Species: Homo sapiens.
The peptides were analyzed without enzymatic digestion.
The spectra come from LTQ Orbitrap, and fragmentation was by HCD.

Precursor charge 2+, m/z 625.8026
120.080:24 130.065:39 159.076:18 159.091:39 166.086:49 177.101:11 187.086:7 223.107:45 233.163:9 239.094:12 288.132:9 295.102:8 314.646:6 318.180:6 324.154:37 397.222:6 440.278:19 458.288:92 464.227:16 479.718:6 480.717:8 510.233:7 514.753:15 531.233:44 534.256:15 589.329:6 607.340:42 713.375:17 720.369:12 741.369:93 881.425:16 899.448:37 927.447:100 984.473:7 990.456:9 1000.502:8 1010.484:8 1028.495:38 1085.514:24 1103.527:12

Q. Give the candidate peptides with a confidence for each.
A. NRMEPLWTGF
How sure: confident

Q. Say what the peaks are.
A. Imm-F (120.080); int. TG (159.076); Imm-W (159.091); y1 (166.086); y2 (223.107); int. WT (288.132); b5²⁺ (314.646); y3 (324.154); int. PLW (397.222); b7²⁺ (464.227); y4 (510.233); b8²⁺ (514.753); b4 (531.233); b9-H2O²⁺ (534.256); a6 (713.375); y6 (720.369); b6 (741.369); a7 (899.448); b7 (927.447); a8 (1000.502); b8-H2O (1010.484); b8 (1028.495); b9 (1085.514)

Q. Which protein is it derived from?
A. RUS family member 1 (RUSF1, Q96GQ5), residues 312 to 321.

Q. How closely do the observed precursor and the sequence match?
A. That is an error of -0.6 ppm, since the calculated m/z is 625.8030.

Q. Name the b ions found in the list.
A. b4, b5, b6, b7, b8 and b9.